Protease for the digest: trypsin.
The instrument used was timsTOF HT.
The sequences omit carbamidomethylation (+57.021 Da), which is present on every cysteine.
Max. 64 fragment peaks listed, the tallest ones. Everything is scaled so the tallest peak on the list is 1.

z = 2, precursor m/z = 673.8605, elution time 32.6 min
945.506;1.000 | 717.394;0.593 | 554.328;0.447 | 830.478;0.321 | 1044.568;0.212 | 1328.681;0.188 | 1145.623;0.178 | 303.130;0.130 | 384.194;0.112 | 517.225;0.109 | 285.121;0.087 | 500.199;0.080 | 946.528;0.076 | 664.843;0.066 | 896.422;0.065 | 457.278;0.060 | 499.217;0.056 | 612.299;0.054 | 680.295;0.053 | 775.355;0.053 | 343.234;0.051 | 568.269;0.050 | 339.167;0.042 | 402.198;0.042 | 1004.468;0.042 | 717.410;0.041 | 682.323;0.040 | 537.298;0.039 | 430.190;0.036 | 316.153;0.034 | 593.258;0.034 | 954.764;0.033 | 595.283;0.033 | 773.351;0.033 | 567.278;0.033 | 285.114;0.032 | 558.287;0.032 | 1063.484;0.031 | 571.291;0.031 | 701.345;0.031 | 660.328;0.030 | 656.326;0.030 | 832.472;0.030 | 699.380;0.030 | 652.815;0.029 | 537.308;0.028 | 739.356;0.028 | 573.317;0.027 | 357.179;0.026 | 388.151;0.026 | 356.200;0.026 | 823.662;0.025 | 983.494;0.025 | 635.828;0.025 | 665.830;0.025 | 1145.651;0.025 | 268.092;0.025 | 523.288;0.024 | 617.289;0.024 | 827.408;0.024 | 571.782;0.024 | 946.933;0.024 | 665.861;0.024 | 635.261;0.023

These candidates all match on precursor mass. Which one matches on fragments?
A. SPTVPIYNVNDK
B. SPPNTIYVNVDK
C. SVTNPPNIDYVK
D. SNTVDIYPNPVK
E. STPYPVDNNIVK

SNTVDIYPNPVK (D). A count of matched b and y ions gives 0 for A, 0 for B, 2 for C, 13 for D and 0 for E.

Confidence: 0.90
Peak annotations:
y(3) 343.23
y(4) 457.28
y(5) 554.33
y(6) 717.39
y(7) 830.48
y(8) 945.51
y(9) 1044.57
y(10) 1145.62
y(10)++ 573.32
b(3) 303.13
b(4) 402.20
b(5) 517.23
b(9) 1004.47
y(5)-NH3 537.31
b(3)-H2O 285.12
b(5)-H2O 499.22
b(5)-NH3 500.20
b(6)-H2O 612.30
b(7)-H2O 775.36
prec-H2O++ 664.84
internal TVD 316.15